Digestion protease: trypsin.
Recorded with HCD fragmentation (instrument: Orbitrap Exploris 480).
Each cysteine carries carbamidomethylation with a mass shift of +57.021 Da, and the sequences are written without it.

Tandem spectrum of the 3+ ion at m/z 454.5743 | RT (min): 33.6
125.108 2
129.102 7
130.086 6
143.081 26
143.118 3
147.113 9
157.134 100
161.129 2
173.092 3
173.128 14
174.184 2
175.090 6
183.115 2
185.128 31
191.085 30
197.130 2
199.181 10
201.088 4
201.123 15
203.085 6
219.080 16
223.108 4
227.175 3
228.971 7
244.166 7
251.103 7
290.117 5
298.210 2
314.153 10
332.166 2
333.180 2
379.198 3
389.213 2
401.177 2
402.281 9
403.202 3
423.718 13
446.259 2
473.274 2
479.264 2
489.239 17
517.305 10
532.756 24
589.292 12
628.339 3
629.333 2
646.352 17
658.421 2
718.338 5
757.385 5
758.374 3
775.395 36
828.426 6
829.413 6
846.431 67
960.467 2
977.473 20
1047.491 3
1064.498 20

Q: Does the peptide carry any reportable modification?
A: Modifications to report: none.

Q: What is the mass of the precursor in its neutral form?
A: Take the m/z, subtract 1.00728, multiply what remains by 3, and you get 1360.701 Da.

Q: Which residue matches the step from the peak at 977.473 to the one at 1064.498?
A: Here the gap is 87.025, a match for serine (S) with its residue mass of 87.032.

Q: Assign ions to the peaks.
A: 147.11 = y1 +K; 402.28 = y3 +RV; 517.31 = y4 +D; 646.35 = y5 +E; 775.40 = y6 +E; 846.43 = y7 +A; 423.72 = y7(2+); 977.47 = y8 +M; 489.24 = y8(2+); 1064.50 = y9 +S; 532.76 = y9(2+); 589.29 = y10(2+) +L; 185.13 = b2 +AL; 298.21 = b3 +L; 129.10 = y1-H2O; 130.09 = y1-NH3; 628.34 = y5-H2O; 757.39 = y6-H2O; 758.37 = y6-NH3; 379.20 = y6-H2O(2+); 828.43 = y7-H2O; 829.41 = y7-NH3; 157.13 = a2; 173.09 = internal AE-CO; 173.13 = internal LS-CO; 175.09 = internal MA-CO; 191.09 = internal SM-CO; 199.18 = internal LL-CO; 201.09 = internal AE; 201.12 = internal LS; 203.09 = internal MA; 219.08 = internal SM; 227.18 = internal LL; 290.12 = internal SMA; 314.15 = internal LSM-H2O; 332.17 = internal LSM; 401.18 = internal EDR; 403.20 = internal LSMA

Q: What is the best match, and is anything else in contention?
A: ALLSMAEEDRVK (0.99)

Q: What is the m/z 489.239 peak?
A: Ion: y8(2+). m/z: 489.239. Corresponds to the last 8 residues (MAEEDRVK), charge 2+.

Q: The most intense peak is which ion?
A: The peak at m/z 157.134 is assigned to a2, which represents the first 2 residues (AL), charge 1+, minus CO.